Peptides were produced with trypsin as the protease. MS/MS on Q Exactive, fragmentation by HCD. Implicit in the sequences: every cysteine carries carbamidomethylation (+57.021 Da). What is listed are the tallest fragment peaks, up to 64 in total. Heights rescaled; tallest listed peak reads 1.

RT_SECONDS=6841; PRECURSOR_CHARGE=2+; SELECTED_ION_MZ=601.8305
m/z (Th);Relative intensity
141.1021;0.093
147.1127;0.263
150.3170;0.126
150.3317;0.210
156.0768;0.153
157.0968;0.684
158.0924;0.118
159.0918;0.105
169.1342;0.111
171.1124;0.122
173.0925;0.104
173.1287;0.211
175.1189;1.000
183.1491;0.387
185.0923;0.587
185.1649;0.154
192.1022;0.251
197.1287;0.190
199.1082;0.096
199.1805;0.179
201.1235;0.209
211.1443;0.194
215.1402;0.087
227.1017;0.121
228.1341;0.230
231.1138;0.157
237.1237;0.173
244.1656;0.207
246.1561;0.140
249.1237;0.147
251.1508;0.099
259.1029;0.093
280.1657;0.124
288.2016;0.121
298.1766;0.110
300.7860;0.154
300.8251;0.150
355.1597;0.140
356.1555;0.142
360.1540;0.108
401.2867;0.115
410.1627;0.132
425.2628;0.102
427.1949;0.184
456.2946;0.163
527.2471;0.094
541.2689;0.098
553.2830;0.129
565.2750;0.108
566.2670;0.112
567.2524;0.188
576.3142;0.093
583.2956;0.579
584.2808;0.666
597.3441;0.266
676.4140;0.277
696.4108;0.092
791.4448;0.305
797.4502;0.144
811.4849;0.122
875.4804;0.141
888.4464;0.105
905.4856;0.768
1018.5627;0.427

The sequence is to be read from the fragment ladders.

With a charge of 2+, the precursor at m/z 601.8305 amounts to 1201.646 Da as a neutral molecule.

Beginning at water plus a proton (19.018), read the y ions from the C-terminus:
y1 175.1189: +156.1011 = R
y2 288.2016: +113.0827 = L/I
y3 401.2867: +113.0851 = L/I
y5 676.4140: +275.1273 = perhaps F + Q, or K + M(+15.99) (order unknown)
y6 791.4448: +115.0308 = D
y7 905.4856: +114.0408 = N
y8 1018.5627: +113.0771 = L/I
From the final y ion to the full peptide (MH+): 184.09 = perhaps P + S (order unknown)

b ladder, starting at 1.007 for a proton, read from the N-terminus:
b2 185.0923: +184.0850 = perhaps P + S (order unknown)
b3 298.1766: +113.0843 = L/I
b5 527.2471: +229.0705 = perhaps D + N (order unknown)

From these steps alone: (184.0850 Da)LND(275.1273 Da)LLR. L = Leu or Ile.

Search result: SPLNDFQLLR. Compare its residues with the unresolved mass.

SP weighs 184.085, for the gap of 184.0850.
FQ weighs 275.127, for the gap of 275.1273.
The peptide's calculated mass is 1201.646 Da.

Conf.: 99%
Peak assignments: 175.12 -> y1, 288.20 -> y2, 401.29 -> y3, 676.41 -> y5, 791.44 -> y6, 905.49 -> y7, 1018.56 -> y8, 185.09 -> b2, 298.18 -> b3, 527.25 -> b5, 158.09 -> y1-17, 280.17 -> b3-18, 157.10 -> a2